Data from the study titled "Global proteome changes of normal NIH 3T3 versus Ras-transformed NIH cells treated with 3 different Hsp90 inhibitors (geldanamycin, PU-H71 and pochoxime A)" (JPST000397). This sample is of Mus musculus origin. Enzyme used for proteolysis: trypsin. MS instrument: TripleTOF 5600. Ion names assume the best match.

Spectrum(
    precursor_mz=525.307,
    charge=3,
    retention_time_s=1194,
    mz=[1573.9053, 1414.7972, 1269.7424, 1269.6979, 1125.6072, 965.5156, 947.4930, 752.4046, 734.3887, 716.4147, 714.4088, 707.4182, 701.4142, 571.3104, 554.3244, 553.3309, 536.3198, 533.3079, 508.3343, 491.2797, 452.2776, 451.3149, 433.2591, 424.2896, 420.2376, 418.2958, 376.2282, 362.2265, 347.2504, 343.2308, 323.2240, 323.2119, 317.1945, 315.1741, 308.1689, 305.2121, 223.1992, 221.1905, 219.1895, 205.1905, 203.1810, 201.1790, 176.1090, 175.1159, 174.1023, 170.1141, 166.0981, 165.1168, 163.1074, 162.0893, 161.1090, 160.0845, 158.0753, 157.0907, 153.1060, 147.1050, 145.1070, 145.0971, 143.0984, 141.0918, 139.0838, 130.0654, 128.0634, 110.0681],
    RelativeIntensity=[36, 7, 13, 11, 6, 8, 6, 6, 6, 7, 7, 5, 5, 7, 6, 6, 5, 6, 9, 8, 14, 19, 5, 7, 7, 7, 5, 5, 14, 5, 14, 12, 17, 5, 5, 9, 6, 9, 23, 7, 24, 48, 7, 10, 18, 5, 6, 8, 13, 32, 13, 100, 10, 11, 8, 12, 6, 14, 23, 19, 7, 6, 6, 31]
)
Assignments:
1573.91: parent
451.31: y1
452.28: b1
305.21: tag ion
508.33: y2
752.40: y4
734.39: y4-H2O
Potential peptides:
* (itraq8)-FTLRDEGK(itraq8) - 90%
PTMs: an iTRAQ 8-plex tag on the N-terminus and an iTRAQ 8-plex tag on K8
Formula: C56[13C]14H116N18[15N]2O20
Monoisotopic mass: 1572.9085 Da
Intensity explained: 12%
Observed mass: 1572.899 Da
Residues the ladder does not order: T2-R4, D5-E6